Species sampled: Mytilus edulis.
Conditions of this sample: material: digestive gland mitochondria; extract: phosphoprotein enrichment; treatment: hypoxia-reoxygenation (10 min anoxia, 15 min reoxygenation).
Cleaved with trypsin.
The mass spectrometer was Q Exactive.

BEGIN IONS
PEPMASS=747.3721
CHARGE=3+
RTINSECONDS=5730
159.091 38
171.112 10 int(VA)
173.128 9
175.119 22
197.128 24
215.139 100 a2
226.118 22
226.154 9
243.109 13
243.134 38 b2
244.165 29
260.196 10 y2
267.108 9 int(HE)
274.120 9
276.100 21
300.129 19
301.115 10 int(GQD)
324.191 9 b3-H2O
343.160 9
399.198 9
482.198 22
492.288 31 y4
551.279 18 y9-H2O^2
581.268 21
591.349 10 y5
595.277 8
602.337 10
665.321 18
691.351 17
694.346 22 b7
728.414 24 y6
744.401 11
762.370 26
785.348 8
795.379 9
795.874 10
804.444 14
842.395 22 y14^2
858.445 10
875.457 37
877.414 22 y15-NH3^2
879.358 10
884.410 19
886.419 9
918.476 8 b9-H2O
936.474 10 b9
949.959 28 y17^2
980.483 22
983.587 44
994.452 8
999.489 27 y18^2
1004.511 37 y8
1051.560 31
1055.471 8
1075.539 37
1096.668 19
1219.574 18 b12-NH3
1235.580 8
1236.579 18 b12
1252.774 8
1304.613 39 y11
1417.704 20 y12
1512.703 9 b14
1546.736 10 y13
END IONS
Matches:
1) EIVAGSHELGQDFEHVTMLK (very strong)
Error: +0.1 ppm; Intensity explained: 45%; From protein: Spectrin beta chain (MEDL_33066, A0A8S3SNE2); Residues: 1636-1655; Neutral mass: 2239.094 Da; Stretches of unproven order: E1-I2, A4-S6, G10-D12, F13-E14, T17-M18, L19-K20